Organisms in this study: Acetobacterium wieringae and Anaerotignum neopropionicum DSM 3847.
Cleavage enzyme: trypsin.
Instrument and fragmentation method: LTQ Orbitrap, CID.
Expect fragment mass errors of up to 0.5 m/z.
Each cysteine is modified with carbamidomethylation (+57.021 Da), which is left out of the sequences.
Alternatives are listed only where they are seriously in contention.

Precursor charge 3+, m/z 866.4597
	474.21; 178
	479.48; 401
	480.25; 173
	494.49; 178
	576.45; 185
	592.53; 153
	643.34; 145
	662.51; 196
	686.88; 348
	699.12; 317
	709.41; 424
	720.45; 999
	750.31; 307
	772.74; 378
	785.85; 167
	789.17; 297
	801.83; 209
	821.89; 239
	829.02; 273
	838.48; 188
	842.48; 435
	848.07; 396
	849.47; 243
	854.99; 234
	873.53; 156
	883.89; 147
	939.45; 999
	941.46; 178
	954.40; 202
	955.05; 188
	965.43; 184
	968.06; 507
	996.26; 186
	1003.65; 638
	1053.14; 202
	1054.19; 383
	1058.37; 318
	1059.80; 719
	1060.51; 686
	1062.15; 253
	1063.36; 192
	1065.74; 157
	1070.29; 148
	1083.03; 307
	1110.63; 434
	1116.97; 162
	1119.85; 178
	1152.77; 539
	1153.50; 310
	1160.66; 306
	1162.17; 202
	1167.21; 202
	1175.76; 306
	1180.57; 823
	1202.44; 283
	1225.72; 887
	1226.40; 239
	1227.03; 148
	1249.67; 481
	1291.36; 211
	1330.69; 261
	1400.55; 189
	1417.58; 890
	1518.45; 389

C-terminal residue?
K, that is, lysine.

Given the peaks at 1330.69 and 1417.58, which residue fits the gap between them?
The gap is 86.89, which matches serine (S), residue mass 87.03.

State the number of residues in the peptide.
The peptide is 24 residues long.

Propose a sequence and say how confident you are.
1. VFLNPGDVVLM(ox)ESPSYLGAINAFK: fairly high, 90%

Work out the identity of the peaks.
mz,ion
474.21,b4
479.48,y4
592.53,y5
699.12,y13^2
709.41,b13^2
720.45,y7
772.74,y14^2
801.83,b15^2
829.02,y15^2
842.48,b8
939.45,b17^2
941.46,b9
968.06,b18^2
1003.65,b19^2
1059.80,b20^2
1116.97,b21^2
1119.85,y21^2
1152.77,b22^2
1167.21,y22-H2O^2
1180.57,y11
1226.40,b23^2
1249.67,y23^2
1330.69,b12
1417.58,b13

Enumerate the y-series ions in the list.
y4, y5, y7, y11, y13, y14, y15, y21 and y23.

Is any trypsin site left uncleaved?
None present.